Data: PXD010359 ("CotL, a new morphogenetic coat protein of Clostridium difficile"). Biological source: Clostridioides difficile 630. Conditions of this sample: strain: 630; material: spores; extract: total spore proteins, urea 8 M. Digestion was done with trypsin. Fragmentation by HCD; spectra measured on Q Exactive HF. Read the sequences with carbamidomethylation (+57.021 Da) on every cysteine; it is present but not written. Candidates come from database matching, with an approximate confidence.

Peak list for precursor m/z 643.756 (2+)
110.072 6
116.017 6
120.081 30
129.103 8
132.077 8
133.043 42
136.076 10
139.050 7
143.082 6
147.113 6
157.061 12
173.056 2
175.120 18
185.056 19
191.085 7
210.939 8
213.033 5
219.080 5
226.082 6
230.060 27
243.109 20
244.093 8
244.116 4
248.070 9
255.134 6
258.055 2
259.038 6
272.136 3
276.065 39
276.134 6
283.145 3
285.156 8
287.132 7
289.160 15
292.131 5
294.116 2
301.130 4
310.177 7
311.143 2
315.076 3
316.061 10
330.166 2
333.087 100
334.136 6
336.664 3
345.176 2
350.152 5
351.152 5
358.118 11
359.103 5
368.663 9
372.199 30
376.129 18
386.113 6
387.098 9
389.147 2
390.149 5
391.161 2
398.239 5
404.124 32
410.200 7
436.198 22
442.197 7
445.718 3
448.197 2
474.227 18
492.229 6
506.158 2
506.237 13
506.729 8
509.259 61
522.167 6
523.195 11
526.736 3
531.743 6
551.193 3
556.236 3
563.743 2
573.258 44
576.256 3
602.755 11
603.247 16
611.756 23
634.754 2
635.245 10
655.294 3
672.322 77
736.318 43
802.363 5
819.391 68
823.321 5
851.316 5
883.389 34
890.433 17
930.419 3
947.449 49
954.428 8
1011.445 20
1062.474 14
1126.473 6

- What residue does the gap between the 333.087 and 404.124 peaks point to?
  The gap equals 71.037 and corresponds to alanine (A), which has a residue mass of 71.037.

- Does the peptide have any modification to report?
  Affirmative: oxidation on M8.

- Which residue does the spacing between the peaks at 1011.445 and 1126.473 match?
  The gap amounts to 115.028; the matching residue is aspartate (D) at residue mass 115.027.

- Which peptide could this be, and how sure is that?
  CDGAFYHM[Oxidation]NR (almost certain, 99%)

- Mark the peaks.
  175.120	y1
289.160	y2
436.198	y3
573.258	y4
736.318	y5
368.663	y5 2+
883.389	y6
442.197	y6 2+
954.428	y7
1011.445	y8
1126.473	y9
563.743	y9 2+
276.065	b2
333.087	b3
404.124	b4
551.193	b5
851.316	b7
272.136	y2-NH3
372.199	y3-CH4SO
509.259	y4-CH4SO
556.236	y4-NH3
672.322	y5-CH4SO
336.664	y5-CH4SO 2+
819.391	y6-CH4SO
410.200	y6-CH4SO 2+
890.433	y7-CH4SO
947.449	y8-CH4SO
1062.474	y9-CH4SO
531.743	y9-CH4SO 2+
258.055	b2-H2O
315.076	b3-H2O
386.113	b4-H2O
133.043	a1
248.070	a2
376.129	a4
523.195	a5
823.321	a7
611.756	parent-CH4SO 2+
634.754	parent-H2O 2+
635.245	parent-NH3 2+
173.056	internal DG
244.093	internal DGA
276.134	internal GAF
301.130	internal YH
391.161	internal DGAF
448.197	internal FYH
110.072	imm H
120.081	imm F
136.076	imm Y

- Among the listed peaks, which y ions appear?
  y1, y2, y3, y4, y5, y6, y7, y8 and y9.